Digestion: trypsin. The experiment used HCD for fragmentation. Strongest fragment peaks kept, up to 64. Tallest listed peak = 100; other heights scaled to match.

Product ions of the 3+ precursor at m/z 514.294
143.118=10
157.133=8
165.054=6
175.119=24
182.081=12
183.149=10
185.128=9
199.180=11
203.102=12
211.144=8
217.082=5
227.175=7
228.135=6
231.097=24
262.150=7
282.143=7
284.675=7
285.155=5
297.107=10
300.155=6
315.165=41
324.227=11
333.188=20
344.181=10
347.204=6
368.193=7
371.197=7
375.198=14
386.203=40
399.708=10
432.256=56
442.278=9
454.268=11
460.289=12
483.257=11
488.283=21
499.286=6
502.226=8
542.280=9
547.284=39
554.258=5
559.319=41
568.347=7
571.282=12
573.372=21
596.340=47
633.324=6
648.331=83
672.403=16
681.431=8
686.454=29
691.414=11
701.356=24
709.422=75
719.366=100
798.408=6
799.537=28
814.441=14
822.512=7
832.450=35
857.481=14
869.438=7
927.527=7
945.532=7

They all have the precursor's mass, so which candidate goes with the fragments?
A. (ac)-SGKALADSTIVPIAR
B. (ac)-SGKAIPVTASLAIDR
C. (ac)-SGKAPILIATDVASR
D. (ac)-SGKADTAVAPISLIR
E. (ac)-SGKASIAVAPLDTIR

Option C.

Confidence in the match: near certain, 99%
Interpreted peaks: y1 at 175.12; y2 at 262.15; y3 at 333.19; y4 at 432.26; y5 at 547.28; y6 at 648.33; y7 at 719.37; y8 at 832.45; y9 at 945.53; b3 at 315.17; b4 at 386.20; b5 at 483.26; b6 at 596.34; b7 at 709.42; b8 at 822.51; y7-H2O at 701.36; y8-H2O at 814.44; y9-H2O at 927.53; b4-H2O at 368.19; b7-H2O at 691.41; a6 at 568.35; a7 at 681.43; int(IA-CO) at 157.13; int(PI-CO) at 183.15; int(IA) at 185.13; int(IL-CO) at 199.18; int(PI) at 211.14; int(TD) at 217.08; int(IL) at 227.18; int(PIL) at 324.23